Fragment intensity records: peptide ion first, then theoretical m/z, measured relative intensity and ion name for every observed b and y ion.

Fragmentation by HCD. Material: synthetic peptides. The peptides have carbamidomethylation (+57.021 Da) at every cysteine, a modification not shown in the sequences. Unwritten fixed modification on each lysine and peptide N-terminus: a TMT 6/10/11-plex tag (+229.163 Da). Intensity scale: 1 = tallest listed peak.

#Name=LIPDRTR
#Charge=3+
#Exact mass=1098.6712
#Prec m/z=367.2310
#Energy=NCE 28
mz	I(rel)	label
175.12	0.130	y(1)
216.64	1.000	y(3)++
276.17	0.080	y(2)
322.68	0.130	y(5)++
343.25	0.410	b(1)
379.22	0.120	y(6)++
412.76	0.090	b(5)++
432.27	0.020	y(3)
456.34	0.300	b(2)
463.29	0.050	b(6)++
644.35	0.030	y(5)
668.42	0.130	b(4)
$$$$

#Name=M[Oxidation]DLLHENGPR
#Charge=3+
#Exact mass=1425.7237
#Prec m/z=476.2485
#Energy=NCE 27
mz	I(rel)	label
175.12	0.100	y(1)
272.17	0.020	y(2)
329.19	0.230	y(3)
355.17	1.000	y(6)++
377.21	0.020	b(1)
411.71	0.110	y(7)++
428.23	0.580	b(5)++
443.24	0.430	y(4)
468.26	0.380	y(8)++
492.23	0.420	b(2)
492.75	0.250	b(6)++
549.78	0.060	b(7)++
572.28	0.650	y(5)
578.29	0.040	b(8)++
605.32	0.360	b(3)
626.81	0.020	b(9)++
709.34	0.330	y(6)
718.40	0.430	b(4)
822.42	0.030	y(7)
$$$$

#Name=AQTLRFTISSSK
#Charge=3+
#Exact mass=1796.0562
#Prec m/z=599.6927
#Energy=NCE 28
mz	I(rel)	label
301.21	0.200	b(1)
376.28	0.200	y(1)
400.25	0.600	b(5)++
463.31	0.200	y(2)
550.34	0.400	y(3)
637.37	1.000	y(4)
748.94	0.200	y(11)++
$$$$